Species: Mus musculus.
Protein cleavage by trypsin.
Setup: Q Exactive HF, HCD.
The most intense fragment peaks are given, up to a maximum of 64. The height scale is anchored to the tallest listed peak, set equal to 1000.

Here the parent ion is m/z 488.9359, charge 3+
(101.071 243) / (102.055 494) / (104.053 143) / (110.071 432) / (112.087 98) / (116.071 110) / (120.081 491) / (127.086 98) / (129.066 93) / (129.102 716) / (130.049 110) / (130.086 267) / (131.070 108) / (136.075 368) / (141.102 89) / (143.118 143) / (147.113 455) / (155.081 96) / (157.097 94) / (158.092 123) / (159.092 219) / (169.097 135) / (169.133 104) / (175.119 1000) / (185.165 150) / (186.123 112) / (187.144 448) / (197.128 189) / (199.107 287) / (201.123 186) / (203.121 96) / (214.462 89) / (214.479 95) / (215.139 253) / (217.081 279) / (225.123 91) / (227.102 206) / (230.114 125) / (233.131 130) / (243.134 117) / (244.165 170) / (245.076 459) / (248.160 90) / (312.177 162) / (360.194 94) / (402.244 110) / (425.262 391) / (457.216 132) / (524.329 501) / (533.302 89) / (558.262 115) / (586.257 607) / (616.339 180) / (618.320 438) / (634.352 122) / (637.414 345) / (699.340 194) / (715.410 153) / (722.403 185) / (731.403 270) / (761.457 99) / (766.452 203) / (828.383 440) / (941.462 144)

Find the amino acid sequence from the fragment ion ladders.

The 3+ precursor at m/z 488.9359 corresponds to a neutral mass of 1463.786 Da.

y ions: C-terminus first, starting mass water plus a proton (19.018):
y1 175.119: +156.101 = R
y2 312.177: +137.058 = H
y3 425.262: +113.085 = L/I
y4 524.329: +99.067 = V
y5 637.414: +113.085 = L/I
y6 766.452: +129.038 = E
Subtract the last y ion from the whole peptide (MH+): 698.34 = a stretch that the mass alone does not identify

b series read N-terminus first; origin at a proton (1.007):
b? 457.216: +456.209 = a stretch that the mass alone does not identify
b? 586.257: +129.041 = E
b? 699.340: +113.083 = L/I
b? 828.383: +129.043 = E
b? 941.462: +113.079 = L/I

Result: (456.209 Da)ELELVLHR, incomplete where a mass is shown. Mass does not tell L from I, so L stands for either.

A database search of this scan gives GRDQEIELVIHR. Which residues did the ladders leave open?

GRDQ weighs 456.208, for the gap of 456.209.
The whole peptide comes to 1463.784 Da, against 1463.786 measured.

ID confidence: high
Peak assignments:
101.071,imm(Q)
102.055,imm(E)
110.071,imm(H)
112.087,imm(R-NH3)
158.092,y1-NH3
175.119,y1
312.177,y2
425.262,y3
457.216,b4
524.329,y4
558.262,a5
586.257,b5
637.414,y5
699.340,b6
766.452,y6
828.383,b7
941.462,b8